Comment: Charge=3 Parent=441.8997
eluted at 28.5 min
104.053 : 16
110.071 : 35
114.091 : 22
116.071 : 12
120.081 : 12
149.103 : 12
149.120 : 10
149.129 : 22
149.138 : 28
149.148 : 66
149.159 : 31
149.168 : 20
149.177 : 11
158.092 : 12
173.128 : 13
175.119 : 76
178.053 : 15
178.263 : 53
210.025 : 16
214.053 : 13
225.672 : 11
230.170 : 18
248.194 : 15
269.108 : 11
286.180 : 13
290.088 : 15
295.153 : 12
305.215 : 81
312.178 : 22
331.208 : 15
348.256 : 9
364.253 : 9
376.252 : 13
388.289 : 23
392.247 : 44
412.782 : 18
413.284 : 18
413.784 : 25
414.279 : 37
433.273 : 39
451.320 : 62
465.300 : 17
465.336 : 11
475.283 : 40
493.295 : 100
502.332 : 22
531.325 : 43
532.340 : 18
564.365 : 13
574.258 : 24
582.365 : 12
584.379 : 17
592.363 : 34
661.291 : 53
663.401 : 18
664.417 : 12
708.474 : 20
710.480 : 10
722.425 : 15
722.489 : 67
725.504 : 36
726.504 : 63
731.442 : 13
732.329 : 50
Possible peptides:
* (+304.21)-STVASMMHR	0.99
Formula: C48[13C]7H95N15[15N]2O16S2
Precursor error: +1.0 ppm
Share of listed intensity explained: 38%
Cleavages seen: 7 of 8
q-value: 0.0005
Neutral mass: 1322.677 Da
Residues the ladder does not order: none
Fragment assignments: y1 at 175.119; y2 at 312.178; y4 at 574.258; y5 at 661.291; y6 at 732.329; b1 at 392.247; b2 at 493.295; b3 at 592.363; b4 at 663.401; y1-17 at 158.092; y2-17 at 295.153; b2-18 at 475.283; a1 at 364.253; a2 at 465.300; a3 at 564.365; imm M at 104.053; imm H at 110.071; tag ion at 305.215

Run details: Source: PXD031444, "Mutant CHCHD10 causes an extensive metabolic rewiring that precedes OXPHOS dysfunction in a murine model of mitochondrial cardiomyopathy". Derived from Mus musculus. Conditions of this sample: material: heart. The enzyme used for digestion was trypsin. MS instrument: Orbitrap Fusion Lumos | fragmentation: HCD.